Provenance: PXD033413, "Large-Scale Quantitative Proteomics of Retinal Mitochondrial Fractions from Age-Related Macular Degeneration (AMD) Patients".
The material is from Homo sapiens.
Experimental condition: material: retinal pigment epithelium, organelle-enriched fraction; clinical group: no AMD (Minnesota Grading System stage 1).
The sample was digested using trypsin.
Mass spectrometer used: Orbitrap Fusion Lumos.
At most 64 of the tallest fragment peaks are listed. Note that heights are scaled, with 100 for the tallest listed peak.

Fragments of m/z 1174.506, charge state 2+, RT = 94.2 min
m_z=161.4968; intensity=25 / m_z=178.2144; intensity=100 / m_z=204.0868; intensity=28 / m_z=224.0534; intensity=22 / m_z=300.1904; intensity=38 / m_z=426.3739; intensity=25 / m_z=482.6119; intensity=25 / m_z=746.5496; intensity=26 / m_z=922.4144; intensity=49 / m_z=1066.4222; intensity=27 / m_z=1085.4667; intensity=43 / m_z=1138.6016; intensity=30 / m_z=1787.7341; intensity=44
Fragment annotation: {"y8": 922.4144, "y15": 1787.7341, "y9": 1085.4667, "b3": 300.1904}
Matches:
1) SVLFNPDGC(+57.02)C(+57.02)LYSGC(+57.02)QDSLR (0.60)
Measured neutral mass: 2346.997 Da